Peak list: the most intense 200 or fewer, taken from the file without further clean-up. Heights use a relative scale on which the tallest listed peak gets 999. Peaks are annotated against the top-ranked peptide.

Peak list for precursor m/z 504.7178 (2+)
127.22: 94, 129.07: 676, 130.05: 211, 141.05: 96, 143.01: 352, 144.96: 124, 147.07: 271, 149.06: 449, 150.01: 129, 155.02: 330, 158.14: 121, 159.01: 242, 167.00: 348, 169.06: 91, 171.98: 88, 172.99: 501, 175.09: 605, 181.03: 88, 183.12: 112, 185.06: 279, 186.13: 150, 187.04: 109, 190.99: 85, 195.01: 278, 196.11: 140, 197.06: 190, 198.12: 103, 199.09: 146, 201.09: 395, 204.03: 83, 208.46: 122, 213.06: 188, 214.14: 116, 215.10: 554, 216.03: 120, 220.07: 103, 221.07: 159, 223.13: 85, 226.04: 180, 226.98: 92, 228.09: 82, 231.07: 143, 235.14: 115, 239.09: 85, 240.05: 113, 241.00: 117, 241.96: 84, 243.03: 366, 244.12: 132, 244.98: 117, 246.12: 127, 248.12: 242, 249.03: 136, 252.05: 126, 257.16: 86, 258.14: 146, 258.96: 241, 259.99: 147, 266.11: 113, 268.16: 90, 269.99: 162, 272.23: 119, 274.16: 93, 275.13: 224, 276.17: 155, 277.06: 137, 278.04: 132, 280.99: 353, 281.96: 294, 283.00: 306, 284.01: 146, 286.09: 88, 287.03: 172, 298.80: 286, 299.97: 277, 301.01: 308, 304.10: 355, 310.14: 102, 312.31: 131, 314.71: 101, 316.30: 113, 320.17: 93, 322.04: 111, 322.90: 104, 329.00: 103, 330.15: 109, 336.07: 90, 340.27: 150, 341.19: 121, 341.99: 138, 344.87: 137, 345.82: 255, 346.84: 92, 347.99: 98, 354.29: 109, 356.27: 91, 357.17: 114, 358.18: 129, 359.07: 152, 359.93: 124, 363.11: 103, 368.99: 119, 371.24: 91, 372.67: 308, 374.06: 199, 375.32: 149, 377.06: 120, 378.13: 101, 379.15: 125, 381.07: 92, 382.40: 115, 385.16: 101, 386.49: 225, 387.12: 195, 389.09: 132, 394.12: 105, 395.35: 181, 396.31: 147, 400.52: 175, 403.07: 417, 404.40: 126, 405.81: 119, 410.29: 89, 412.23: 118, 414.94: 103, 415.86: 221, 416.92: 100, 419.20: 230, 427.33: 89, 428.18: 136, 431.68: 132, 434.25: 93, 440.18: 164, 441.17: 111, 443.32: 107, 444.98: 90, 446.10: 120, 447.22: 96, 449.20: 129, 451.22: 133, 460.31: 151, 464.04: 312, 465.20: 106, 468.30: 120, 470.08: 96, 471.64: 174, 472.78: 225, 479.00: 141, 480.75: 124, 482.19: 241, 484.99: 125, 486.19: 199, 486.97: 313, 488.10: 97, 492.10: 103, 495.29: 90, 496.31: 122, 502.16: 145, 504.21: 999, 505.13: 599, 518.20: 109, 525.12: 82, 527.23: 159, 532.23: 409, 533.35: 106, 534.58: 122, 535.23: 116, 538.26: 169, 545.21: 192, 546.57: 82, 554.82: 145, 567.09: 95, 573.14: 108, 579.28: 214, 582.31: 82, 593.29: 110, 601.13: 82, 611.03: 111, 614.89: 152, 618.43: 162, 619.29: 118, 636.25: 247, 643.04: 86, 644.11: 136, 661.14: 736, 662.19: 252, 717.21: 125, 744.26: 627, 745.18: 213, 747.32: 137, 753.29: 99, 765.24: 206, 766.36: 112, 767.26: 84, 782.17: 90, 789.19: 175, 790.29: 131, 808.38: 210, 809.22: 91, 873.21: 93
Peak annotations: a2 (172.99); y1 (175.09); b2 (201.09); y2 (304.10); b3 (347.99); y3 (403.07); y4 (532.23); y4 M+1 (533.35); y5 (661.14); y5 M+1 (662.19); y6 (808.38); y6 M+1 (809.22)
Plausible peptides:
#1 AEM[+15.9949]EEVER (prob. 0.99)
Modified residues: oxidation on M3 | Molecular formula: C39H65N11O18S | Theoretical neutral mass: 1007.4230 Da | Precursor error: -1.9 ppm | Explained intensity: 12% | Species: Rattus norvegicus | Neutral mass: 1007.421 Da

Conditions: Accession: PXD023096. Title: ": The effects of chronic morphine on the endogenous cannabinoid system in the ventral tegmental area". The sample was taken from Rattus norvegicus. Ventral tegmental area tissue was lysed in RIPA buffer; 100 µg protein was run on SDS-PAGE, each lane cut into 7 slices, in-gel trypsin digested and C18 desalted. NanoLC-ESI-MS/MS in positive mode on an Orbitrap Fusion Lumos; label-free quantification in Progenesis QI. Sample conditions: strain: Sprague Dawley; material: ventral tegmental area tissue; extract: RIPA lysate, SDS-PAGE in-gel trypsin digest. Spectra from Orbitrap Fusion Lumos. The fragment scans are low resolution (about ±0.5 m/z).